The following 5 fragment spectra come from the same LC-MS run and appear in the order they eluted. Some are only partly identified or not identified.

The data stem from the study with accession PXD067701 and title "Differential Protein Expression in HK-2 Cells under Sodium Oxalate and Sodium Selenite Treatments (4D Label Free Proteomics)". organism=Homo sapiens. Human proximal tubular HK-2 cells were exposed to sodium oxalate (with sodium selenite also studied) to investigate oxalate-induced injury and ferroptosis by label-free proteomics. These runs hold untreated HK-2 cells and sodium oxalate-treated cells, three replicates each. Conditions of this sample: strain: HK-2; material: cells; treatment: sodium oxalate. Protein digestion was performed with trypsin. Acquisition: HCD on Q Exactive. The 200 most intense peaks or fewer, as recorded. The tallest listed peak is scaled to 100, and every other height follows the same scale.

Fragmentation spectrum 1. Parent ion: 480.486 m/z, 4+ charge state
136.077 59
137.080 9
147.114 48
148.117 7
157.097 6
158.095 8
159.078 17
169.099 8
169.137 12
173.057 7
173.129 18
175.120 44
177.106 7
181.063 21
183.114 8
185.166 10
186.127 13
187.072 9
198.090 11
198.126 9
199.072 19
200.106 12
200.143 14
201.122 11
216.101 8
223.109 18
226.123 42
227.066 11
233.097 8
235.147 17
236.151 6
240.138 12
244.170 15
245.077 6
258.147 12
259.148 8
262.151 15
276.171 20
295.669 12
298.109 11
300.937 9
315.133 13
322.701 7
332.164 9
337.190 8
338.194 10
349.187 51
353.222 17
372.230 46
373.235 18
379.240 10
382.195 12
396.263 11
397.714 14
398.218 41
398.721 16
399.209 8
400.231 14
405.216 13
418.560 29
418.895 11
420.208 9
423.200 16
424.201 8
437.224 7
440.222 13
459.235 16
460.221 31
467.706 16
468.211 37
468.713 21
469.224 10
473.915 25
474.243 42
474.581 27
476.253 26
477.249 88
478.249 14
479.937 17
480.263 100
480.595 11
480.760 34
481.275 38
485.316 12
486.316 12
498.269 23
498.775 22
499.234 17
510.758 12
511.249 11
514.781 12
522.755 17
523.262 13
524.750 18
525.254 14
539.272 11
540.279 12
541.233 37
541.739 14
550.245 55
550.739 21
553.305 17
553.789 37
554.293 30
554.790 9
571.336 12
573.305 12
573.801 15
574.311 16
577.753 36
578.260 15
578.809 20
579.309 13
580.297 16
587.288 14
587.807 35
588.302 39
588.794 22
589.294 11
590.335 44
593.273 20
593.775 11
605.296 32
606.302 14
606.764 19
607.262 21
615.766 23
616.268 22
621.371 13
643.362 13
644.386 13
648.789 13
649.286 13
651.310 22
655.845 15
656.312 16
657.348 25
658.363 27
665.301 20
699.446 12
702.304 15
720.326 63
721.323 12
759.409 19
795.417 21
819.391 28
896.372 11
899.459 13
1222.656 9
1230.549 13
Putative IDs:
1. GKDESQHTESMVLQSSR: 99%
PTMs: none; Formula: C76H127N25O31S; Monoisotopic mass: 1917.8851 Da; Intensity explained: 18%; Precursor neutral mass: 1917.915 Da
Assigned peaks: 175.120 = y1, 349.187 = y3, 477.249 = y4, 590.335 = y5, 295.669 = y5^2, 186.127 = b2, 550.245 = b10^2, 615.766 = b11^2, 665.301 = b12^2, 158.095 = y1-17, 332.164 = y3-17, 459.235 = y4-18, 460.221 = y4-17, 573.305 = y5-17, 169.099 = b2-17, 606.764 = b11-18^2, 478.249 = y4+i, 607.262 = b11-18^2+i, 616.268 = b11^2+i

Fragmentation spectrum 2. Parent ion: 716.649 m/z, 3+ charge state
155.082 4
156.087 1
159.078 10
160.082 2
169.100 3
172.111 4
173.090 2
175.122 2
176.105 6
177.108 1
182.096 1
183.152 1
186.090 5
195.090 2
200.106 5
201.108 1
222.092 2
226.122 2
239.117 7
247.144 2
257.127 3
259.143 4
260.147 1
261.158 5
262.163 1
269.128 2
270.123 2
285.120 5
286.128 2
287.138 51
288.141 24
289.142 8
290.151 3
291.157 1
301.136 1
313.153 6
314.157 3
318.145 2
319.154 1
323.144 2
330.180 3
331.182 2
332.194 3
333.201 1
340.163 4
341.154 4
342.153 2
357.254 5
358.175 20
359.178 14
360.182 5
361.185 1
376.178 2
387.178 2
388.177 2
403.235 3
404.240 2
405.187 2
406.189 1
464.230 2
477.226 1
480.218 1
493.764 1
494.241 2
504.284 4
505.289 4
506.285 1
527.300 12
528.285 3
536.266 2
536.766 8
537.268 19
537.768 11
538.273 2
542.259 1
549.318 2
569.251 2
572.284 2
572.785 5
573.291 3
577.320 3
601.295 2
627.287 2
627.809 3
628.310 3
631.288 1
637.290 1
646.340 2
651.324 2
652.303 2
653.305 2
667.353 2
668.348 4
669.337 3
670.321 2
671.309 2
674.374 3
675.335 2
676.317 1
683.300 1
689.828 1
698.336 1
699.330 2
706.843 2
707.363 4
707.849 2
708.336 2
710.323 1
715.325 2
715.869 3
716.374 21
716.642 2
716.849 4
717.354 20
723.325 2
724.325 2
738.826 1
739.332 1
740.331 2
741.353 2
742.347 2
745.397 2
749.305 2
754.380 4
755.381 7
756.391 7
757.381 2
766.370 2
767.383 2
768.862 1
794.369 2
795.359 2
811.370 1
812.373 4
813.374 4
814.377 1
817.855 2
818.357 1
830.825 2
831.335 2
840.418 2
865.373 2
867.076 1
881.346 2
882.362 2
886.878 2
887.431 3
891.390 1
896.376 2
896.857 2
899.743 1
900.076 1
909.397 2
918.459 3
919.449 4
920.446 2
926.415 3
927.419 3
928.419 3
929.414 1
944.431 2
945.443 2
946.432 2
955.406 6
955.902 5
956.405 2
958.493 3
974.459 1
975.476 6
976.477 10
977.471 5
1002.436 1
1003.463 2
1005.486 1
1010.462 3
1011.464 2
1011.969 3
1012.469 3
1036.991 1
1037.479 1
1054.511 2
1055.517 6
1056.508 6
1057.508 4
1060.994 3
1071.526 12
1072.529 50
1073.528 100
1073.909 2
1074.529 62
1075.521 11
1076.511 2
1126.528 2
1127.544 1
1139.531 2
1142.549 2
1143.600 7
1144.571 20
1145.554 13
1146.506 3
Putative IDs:
1. THHC(+57.02)SEEKEDEDYMPIK: 60%
Precursor neutral mass: 2146.925 Da
Assigned peaks: 357.254 = y3, 766.370 = y6, 1010.462 = y8, 886.878 = y14^2, 955.406 = y15^2, 239.117 = b2, 376.178 = b3, 830.825 = b13^2, 716.642 = precursor^3, 955.902 = y15^2+i, 956.405 = y15^2+2i, 1011.464 = y8+i

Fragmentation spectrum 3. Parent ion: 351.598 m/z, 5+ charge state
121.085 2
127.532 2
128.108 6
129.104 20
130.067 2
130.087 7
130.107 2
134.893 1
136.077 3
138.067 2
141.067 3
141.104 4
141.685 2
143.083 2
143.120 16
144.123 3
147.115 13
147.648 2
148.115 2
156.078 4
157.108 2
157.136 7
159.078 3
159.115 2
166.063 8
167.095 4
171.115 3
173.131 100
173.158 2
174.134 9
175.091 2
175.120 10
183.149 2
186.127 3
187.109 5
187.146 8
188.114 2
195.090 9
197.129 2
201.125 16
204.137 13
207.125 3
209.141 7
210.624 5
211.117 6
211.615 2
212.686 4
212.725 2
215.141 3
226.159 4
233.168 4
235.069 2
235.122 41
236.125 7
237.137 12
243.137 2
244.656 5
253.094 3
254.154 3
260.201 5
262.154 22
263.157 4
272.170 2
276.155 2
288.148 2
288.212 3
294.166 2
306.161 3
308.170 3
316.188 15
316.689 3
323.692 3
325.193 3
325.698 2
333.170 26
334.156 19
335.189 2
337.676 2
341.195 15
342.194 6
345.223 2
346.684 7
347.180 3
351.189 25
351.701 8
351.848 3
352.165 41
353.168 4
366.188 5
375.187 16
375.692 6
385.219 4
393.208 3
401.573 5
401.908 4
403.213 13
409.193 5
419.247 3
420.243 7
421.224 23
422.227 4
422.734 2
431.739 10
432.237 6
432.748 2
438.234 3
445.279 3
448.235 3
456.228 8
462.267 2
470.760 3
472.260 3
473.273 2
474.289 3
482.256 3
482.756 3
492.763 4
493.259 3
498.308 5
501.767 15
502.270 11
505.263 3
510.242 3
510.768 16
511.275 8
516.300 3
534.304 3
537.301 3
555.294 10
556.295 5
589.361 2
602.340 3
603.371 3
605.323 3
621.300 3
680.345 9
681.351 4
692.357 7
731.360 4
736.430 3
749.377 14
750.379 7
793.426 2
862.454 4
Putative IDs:
1. TLRYFAGWADKIQGK: 90%
PTMs: none; Formula: C82H124N22O21; Monoisotopic mass: 1752.9311 Da; Intensity explained: 15%; Precursor neutral mass: 1752.954 Da
Assigned peaks: 147.115 = y1, 204.137 = y2, 445.279 = y4, 473.273 = y8^2, 501.767 = y9^2, 537.301 = y10^2, 692.357 = y12^2, 215.141 = b2, 186.127 = b3^2, 534.304 = b4, 341.195 = b5^2, 129.104 = y1-18, 130.087 = y1-17, 187.109 = y2-17, 492.763 = y9-18^2, 197.129 = b2-18, 516.300 = b4-18, 187.146 = a2, 136.077 = Y immonium, 130.107 = y1-18+i, 502.270 = y9^2+i

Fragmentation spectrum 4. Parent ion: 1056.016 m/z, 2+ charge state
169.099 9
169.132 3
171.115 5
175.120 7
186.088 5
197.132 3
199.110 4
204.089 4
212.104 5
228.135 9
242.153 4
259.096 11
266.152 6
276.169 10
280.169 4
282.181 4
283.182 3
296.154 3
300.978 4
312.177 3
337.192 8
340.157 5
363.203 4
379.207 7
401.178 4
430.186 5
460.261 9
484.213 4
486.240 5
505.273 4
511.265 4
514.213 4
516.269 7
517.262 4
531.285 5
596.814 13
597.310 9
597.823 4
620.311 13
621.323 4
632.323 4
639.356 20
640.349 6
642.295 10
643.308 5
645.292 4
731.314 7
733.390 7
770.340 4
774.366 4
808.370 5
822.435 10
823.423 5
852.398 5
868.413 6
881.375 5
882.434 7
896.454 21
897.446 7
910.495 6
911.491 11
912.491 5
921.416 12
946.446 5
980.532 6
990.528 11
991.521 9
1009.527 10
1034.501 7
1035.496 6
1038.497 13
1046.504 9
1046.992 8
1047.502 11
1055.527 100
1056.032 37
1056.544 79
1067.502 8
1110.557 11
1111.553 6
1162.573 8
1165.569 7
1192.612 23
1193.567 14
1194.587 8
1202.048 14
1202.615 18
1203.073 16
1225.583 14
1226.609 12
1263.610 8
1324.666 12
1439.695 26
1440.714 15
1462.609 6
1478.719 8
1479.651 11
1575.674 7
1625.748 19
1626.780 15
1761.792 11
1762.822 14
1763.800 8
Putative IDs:
1. EEVQWDVDTIYLTQDTR: 99%
PTMs: none; Formula: C92H139N23O34; Monoisotopic mass: 2109.9855 Da; Intensity explained: 18%; Precursor neutral mass: 2110.017 Da
Assigned peaks: 175.120 = y1, 276.169 = y2, 620.311 = y5, 733.390 = y6, 896.454 = y7, 1009.527 = y8, 505.273 = y8^2, 1110.557 = y9, 1225.583 = y10, 1324.666 = y11, 1439.695 = y12, 259.096 = b2, 868.413 = y14-18^2, 340.157 = b3-18, 1046.992 = precursor-18^2, 1047.502 = precursor-18^2+i, 1111.553 = y9+i

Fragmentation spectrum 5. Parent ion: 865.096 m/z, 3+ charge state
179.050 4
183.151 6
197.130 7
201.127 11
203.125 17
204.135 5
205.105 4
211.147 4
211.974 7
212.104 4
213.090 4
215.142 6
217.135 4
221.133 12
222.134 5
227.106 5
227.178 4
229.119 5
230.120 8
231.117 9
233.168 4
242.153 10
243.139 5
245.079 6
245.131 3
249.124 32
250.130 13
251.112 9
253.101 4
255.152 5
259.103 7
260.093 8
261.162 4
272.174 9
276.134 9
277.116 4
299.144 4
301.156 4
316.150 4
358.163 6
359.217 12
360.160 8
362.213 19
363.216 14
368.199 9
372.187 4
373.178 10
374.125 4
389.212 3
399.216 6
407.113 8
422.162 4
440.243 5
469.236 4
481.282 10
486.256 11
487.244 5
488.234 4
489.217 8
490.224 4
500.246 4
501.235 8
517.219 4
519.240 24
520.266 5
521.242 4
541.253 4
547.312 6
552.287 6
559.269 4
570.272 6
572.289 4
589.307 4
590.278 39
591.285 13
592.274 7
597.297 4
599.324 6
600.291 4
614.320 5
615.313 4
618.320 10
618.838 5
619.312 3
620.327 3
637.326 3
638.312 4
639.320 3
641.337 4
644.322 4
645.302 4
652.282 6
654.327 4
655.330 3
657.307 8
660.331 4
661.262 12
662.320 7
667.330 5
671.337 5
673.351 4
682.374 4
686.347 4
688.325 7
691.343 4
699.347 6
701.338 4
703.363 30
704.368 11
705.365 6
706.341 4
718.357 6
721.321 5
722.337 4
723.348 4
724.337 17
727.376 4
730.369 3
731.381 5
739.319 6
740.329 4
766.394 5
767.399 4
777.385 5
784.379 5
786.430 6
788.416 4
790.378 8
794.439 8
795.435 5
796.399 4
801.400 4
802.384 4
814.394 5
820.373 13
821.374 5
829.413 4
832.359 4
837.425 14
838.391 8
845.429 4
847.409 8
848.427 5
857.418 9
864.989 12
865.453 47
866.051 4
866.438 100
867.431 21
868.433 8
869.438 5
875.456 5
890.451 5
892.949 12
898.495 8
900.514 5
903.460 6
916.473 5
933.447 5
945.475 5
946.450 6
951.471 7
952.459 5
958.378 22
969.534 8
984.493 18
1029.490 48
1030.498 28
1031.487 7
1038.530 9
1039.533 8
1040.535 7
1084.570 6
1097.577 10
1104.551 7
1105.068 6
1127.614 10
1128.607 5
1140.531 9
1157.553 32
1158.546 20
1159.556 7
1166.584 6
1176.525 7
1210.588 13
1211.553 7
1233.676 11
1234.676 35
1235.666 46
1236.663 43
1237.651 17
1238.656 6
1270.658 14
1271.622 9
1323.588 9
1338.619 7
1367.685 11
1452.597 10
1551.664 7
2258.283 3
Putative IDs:
1. MVEEYSVLSGDILQYYLAC(+57.02)SPR: 90%
PTMs: carbamidomethylation on C19; Formula: C115H177N27O37S2; Monoisotopic mass: 2592.2240 Da; Intensity explained: 23%; Precursor neutral mass: 2592.266 Da
Assigned peaks: 272.174 = y2, 519.240 = y4, 590.278 = y5, 703.363 = y6, 1029.490 = y8, 1157.553 = y9, 1270.658 = y10, 231.117 = b2, 360.160 = b3, 652.282 = b5, 951.471 = b8, 255.152 = y2-17, 501.235 = y4-18, 251.112 = y4-18^2, 686.347 = y6-17, 848.427 = y7-18, 1140.531 = y9-17, 570.272 = y9-18^2, 820.373 = b7-18, 933.447 = b8-18, 203.125 = a2, 358.163 = int VEE, 422.162 = int EEY, 591.285 = y5+i, 704.368 = y6+i, 705.365 = y6+2i, 821.374 = b7-18+i, 1030.498 = y8+i, 1158.546 = y9+i, 1159.556 = y9+2i